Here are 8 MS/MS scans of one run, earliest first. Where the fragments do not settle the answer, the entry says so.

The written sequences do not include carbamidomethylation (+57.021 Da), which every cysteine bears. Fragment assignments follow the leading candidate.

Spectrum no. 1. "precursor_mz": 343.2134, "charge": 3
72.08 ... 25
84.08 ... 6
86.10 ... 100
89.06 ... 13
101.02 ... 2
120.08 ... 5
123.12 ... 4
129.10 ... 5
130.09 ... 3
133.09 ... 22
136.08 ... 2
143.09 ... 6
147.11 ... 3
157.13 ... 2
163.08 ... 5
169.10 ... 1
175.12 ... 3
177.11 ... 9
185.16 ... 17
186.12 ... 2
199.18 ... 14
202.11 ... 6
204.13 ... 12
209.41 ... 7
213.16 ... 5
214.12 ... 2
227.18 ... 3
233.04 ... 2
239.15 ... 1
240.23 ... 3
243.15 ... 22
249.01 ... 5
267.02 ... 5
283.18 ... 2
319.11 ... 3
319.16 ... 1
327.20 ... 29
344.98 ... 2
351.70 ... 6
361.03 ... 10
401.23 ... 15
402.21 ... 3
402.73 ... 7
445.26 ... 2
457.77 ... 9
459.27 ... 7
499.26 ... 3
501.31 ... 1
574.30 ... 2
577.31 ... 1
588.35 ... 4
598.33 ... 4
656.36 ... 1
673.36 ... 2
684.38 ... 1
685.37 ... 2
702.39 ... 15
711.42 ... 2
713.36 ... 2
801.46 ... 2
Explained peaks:
72.08,imm V
84.08,imm K-NH3
86.10,imm L/I
129.10,y1-H2O
130.09,y1-NH3
147.11,y1
185.16,int(LV-CO)
186.12,y2-H2O
199.18,a2
204.13,y2
213.16,int(LV)
214.12,int(VN)
227.18,b2
319.16,y3
327.20,int(LVN)
351.70,y6²⁺
401.23,y7²⁺
457.77,y8²⁺
499.26,int(NLRN(deam))
588.35,y5
685.37,y6-NH3
702.39,y6
801.46,y7
Interpretation: ILVNLRN(deam)GK
Conf.: near certain

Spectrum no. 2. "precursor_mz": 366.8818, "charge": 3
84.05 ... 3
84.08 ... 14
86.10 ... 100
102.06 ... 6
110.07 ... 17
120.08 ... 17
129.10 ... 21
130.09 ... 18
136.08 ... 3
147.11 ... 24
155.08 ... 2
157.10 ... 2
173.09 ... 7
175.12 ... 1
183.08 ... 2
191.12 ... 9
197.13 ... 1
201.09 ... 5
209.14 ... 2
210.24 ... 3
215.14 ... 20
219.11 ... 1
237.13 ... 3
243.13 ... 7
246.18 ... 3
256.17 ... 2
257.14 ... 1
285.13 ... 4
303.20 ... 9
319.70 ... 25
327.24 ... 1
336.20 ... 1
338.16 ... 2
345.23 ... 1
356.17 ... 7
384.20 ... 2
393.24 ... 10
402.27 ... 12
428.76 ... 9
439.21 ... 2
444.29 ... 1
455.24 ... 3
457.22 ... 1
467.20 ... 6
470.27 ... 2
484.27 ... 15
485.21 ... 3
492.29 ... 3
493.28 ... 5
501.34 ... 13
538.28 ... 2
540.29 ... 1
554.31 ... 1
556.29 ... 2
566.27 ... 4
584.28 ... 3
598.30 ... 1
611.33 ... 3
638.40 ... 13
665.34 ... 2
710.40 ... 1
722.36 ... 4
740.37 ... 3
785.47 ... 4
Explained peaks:
84.05,imm E-H2O
84.08,imm K-NH3
86.10,imm L/I
102.06,imm E
110.07,imm H
120.08,imm F
129.10,y1-H2O
130.09,y1-NH3
147.11,y1
157.10,int(VG)
173.09,int(EA-CO)
183.08,int(EA-H2O)
191.12,int(AF-CO)
201.09,int(EA)
209.14,int(HV-CO)
215.14,a2
219.11,int(AF)
237.13,int(HV)
243.13,b2
246.18,y2
256.17,int(VVG)
257.14,int(FH-CO)
285.13,int(FH)
303.20,y3
319.70,y6²⁺
336.20,int(HVV)
356.17,int(AFH)
384.20,int(FHV)
393.24,y7²⁺
402.27,y4
428.76,y8²⁺
455.24,int(AFHV)
484.27,y9-H2O²⁺
485.21,int(EAFH)
493.28,y9²⁺
501.34,y5
598.30,b5
638.40,y6
785.47,y7
Interpretation: LEAFHVVGVK
Conf.: near certain

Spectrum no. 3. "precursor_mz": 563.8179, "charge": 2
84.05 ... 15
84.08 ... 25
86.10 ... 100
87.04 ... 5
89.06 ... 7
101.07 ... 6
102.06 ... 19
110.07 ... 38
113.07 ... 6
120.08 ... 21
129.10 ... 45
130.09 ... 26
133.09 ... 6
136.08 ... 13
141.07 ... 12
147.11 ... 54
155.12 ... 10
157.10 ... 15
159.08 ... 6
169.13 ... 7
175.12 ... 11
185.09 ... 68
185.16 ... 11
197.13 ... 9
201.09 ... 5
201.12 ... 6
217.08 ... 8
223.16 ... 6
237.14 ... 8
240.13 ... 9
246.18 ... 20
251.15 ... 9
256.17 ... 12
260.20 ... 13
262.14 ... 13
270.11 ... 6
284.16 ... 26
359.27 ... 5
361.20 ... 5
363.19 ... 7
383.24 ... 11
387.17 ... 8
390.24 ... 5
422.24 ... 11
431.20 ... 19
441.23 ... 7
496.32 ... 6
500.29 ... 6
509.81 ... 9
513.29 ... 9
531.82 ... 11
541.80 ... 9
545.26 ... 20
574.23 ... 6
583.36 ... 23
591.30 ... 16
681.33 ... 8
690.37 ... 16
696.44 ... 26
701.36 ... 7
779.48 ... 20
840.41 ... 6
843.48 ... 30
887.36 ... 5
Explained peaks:
84.08,imm K-NH3
86.10,imm L/I
110.07,imm H
129.10,y1-H2O
130.09,y1-NH3
147.11,y1
157.10,a2
185.09,b2
201.12,int(LS)
223.16,int(LH-CO)
237.14,int(HV)
246.18,y2
251.15,int(LH)
256.17,a3
284.16,b3
383.24,y3
390.24,y7-CH4SO²⁺
422.24,y7²⁺
431.20,b4
441.23,b8²⁺
496.32,y4
500.29,y9²⁺
531.82,precursor-CH4SO²⁺
583.36,y5
696.44,y6
779.48,y7-CH4SO
843.48,y7
Interpretation: (+26)-TGVM(ox)LSLHVK
Conf.: likely

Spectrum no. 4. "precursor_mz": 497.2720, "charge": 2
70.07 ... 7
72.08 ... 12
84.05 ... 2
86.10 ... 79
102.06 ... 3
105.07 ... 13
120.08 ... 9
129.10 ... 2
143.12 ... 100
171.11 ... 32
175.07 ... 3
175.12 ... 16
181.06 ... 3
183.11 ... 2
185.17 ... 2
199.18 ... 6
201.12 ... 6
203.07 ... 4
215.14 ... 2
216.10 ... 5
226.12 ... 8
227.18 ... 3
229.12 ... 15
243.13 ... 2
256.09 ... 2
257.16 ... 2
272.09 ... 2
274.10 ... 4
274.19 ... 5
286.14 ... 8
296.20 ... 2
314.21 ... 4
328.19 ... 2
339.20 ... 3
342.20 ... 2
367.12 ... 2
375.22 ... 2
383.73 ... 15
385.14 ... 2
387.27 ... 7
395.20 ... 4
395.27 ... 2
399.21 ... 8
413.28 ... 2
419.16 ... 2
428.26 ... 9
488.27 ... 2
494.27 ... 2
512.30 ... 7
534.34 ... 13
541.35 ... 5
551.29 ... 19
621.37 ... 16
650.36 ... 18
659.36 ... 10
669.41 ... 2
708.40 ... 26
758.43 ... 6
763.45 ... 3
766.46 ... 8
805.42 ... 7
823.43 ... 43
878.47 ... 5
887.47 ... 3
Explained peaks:
72.08,imm V
86.10,imm L/I
120.08,imm F
143.12,a2
171.11,b2
175.07,int(SS)
175.12,y1
201.12,int(LN(deam)-CO)
203.07,int(N(deam)S)
229.12,int(LN(deam))
257.16,y2-NH3
274.19,y2
286.14,b3
387.27,y3
488.27,precursor-H2O²⁺
534.34,y4
621.37,y5
708.40,y6
805.42,y7-H2O
823.43,y7
Interpretation: GLN(deam)SSFIVR
Conf.: near certain

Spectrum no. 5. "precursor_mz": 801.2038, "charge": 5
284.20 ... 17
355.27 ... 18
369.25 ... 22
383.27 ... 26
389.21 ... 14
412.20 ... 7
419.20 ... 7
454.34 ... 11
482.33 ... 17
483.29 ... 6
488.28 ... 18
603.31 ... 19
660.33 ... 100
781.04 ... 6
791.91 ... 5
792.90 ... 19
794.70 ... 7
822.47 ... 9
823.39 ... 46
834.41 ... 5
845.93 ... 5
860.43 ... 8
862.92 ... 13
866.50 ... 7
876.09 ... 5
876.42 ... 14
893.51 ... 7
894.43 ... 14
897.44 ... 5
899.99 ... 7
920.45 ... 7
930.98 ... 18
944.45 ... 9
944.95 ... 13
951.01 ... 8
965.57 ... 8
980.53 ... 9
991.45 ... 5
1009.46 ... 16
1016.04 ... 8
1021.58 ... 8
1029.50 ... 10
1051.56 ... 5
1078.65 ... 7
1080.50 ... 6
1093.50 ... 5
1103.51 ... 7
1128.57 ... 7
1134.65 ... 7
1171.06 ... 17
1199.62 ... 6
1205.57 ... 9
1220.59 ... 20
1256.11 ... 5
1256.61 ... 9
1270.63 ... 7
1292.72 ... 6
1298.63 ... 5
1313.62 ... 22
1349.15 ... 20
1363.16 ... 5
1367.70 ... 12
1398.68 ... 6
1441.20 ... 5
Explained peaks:
284.20,b3
355.27,a4
369.25,int(IGVV)
383.27,b4
389.21,y3
412.20,y7²⁺
454.34,a5
482.33,b5
488.28,y4
603.31,y5
660.33,y6
823.39,y7
876.42,y8-H2O
894.43,y8
991.45,y9-H2O
1009.46,y9
1080.50,y10
Interpretation: LIGVVPESEAVLHASNQGTPAIHLEGSDVADAYGDVVDR selected as M+1
Conf.: very likely

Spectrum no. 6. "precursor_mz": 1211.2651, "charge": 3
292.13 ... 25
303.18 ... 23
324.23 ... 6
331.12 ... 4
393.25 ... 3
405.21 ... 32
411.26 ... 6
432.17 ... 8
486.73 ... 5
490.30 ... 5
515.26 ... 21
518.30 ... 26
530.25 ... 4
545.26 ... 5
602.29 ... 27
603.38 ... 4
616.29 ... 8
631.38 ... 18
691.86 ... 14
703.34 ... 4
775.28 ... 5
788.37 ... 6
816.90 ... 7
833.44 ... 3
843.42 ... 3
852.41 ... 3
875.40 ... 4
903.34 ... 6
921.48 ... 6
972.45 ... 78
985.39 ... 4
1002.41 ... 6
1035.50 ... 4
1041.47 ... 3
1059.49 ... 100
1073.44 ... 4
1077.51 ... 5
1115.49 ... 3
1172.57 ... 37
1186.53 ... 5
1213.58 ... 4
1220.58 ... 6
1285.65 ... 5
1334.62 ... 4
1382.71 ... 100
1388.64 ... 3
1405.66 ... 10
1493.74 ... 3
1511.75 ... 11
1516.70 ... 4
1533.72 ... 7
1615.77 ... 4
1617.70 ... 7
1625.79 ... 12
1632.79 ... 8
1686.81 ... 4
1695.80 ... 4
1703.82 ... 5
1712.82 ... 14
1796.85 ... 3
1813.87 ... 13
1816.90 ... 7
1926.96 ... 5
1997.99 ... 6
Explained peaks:
292.13,b2
303.18,y3
324.23,int(PII)
331.12,int(SNE)
405.21,b3
411.26,int(PIIS)
432.17,int(TSNE)
486.73,y9²⁺
490.30,a4
515.26,y5
518.30,b4
530.25,y10²⁺
602.29,y6
603.38,a5
631.38,b5
691.86,y13²⁺
788.37,y7
833.44,b7
875.40,y8
972.45,y9
1035.50,b9
1041.47,y10-H2O
1059.49,y10
1172.57,y11
1220.58,b11
1285.65,y12
1334.62,b12
1382.71,y13
1388.64,b13-NH3
1405.66,b13
1493.74,y14-H2O
1511.75,y14
1516.70,b14-NH3
1533.72,b14
1615.77,b15-NH3
1625.79,y15
1632.79,b15
1686.81,b16-NH3
1695.80,y16-NH3
1703.82,b16
1712.82,y16
1796.85,y17-NH3
1813.87,y17
1816.90,b17
1926.96,y18
1997.99,y19
Interpretation: YQLLISDSDGQNAQVALTSNEPIISPSWSPDGAR selected as M+2
Conf.: near certain

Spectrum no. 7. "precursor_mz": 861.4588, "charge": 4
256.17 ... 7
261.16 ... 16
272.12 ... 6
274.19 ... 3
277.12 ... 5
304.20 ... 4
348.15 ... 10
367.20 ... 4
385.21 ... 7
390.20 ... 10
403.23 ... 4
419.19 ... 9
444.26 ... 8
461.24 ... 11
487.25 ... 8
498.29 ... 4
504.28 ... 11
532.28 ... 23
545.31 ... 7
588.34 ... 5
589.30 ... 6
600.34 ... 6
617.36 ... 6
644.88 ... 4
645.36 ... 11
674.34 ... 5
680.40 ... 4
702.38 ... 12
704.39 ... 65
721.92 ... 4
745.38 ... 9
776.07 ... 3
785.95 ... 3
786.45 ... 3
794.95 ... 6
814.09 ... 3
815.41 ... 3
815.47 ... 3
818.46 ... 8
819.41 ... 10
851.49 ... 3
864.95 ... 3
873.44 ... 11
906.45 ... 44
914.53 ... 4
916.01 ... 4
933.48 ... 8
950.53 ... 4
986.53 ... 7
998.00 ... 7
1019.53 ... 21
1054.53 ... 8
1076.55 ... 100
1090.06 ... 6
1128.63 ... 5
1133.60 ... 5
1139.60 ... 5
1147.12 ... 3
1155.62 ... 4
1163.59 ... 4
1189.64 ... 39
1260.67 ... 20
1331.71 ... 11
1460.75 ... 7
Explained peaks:
444.26,y4
545.31,y5
588.34,b10²⁺
644.88,b11²⁺
680.40,b12²⁺
721.92,b13-H2O²⁺
745.38,y7
785.95,b14-H2O²⁺
786.45,b14-H2O²⁺ iso1
794.95,b14²⁺
818.46,b7
851.49,b15²⁺
873.44,y8
916.01,b16²⁺
950.53,b17-H2O²⁺
986.53,y9
1133.60,y10
1155.62,b20²⁺
Interpretation: (+26)-RATVHQVPFLLATQIESYTQFLQAETPTAR
Conf.: long shot

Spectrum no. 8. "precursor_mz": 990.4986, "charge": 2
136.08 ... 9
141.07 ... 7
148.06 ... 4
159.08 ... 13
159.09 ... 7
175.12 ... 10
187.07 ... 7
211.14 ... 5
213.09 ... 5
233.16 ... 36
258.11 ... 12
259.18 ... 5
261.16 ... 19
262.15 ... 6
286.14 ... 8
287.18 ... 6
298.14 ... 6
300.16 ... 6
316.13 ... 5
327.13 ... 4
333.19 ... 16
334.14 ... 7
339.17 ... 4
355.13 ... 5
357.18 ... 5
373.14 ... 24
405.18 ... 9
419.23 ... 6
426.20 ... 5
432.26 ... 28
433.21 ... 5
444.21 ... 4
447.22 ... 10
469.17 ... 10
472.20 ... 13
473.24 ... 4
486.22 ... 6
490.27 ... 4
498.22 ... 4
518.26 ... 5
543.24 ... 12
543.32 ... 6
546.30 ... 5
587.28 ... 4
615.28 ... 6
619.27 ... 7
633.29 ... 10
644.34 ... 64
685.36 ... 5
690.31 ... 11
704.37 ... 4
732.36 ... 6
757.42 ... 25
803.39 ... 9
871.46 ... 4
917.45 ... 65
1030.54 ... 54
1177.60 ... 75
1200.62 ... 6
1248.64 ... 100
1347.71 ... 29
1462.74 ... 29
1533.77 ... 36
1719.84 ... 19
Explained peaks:
141.07,int(AS-H2O)
159.08,int(AS)
175.12,y1
187.07,int(N(deam)A)
211.14,int(LP)
213.09,int(PD)
233.16,a2
258.11,int(N(deam)AA)
261.16,b2
262.15,y2
286.14,int(ADV)
300.16,int(LN(deam)A)
333.19,y3
357.18,int(AADV)
373.14,int(N(deam)AAD)
419.23,a4
432.26,y4
433.21,int(DVAF)
447.22,b4
490.27,a5
518.26,b5
615.28,b6-H2O
633.29,b6
644.34,y6
732.36,b7
757.42,y7
803.39,b8
917.45,y8
1030.54,y9
1177.60,y10
1248.64,y11
1347.71,y12
1462.74,y13
1533.77,y14
1719.84,y16
Interpretation: FLN(deam)AADVAFLCLPDVASR
Conf.: very likely

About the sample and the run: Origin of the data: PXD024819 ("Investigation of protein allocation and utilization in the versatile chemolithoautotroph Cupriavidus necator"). The origin of the sample is Cupriavidus necator H16. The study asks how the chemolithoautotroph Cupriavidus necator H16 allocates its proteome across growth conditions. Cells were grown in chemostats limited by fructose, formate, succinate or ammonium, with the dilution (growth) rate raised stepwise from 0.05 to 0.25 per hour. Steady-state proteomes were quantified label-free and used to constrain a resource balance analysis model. Sample details: strain: H16 (DSM 428); genome: GCA_000009285.2; material: whole cells; setting: chemostat steady state; medium: minimal medium, ammonium limitation (fructose carbon source); dilution rate: 0.25 per hour. Proteins were subjected to digestion with trypsin. For these measurements the instrument was Q Exactive HF and fragmentation was done by HCD.